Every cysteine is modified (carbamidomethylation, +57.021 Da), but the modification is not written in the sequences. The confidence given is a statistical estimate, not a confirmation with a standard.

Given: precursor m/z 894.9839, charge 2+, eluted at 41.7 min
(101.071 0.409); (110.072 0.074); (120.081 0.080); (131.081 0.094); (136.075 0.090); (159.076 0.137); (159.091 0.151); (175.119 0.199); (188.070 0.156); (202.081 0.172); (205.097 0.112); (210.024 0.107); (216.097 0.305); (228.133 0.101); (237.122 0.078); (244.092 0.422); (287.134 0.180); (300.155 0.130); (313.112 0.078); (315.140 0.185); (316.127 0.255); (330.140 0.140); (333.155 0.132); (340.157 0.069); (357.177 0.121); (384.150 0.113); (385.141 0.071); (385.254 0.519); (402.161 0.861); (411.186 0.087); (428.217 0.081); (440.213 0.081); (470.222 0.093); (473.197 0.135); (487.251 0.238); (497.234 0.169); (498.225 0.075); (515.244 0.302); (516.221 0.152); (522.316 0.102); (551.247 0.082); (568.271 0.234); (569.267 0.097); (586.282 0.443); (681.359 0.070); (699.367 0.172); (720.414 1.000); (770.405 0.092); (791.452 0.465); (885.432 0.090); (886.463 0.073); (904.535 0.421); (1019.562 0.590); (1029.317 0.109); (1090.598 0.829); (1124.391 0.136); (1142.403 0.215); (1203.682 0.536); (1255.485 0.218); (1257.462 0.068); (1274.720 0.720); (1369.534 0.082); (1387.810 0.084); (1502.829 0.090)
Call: SAQDIALADLAPTHPIR
Match confidence: confident, 99%
Intensity explained: 74% | Cleavages seen: 13 of 16 | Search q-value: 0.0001 | Measured neutral mass: 1787.953 Da
Labelled peaks: y1 (175.119) | y3 (385.254) | y4 (522.316) | y6 (720.414) | y7 (791.452) | y8 (904.535) | y9 (1019.562) | y10 (1090.598) | y11 (1203.682) | y12 (1274.720) | y13 (1387.810) | y14 (1502.829) | b2 (159.076) | b3 (287.134) | b4 (402.161) | b5 (515.244) | b6 (586.282) | b7 (699.367) | b8 (770.405) | b9 (885.432) | b4-18 (384.150) | b5-18 (497.234) | b6-18 (568.271) | b7-18 (681.359) | a2 (131.081) | a5 (487.251) | precursor-17(2+) (886.463) | int(QD-28) (216.097) | int(QD) (244.092) | int(DIA) (300.155) | int(QDI) (357.177) | int(AQDI) (428.217) | imm(Q) (101.071) | imm(H) (110.072)

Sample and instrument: Species: Arabidopsis thaliana. Anthers at flower stages 12-15 were collected; proteins were immunoprecipitated via the FLAG or GFP tag and analysed by LC-MS/MS on an LTQ instrument. Experimental condition: material: anthers; time: flower stage 12-15; genotype: QQS overexpression (35S:QQS-Flag); extract: anti-FLAG immunoprecipitation. Digested with trypsin. Acquired on LTQ with HCD.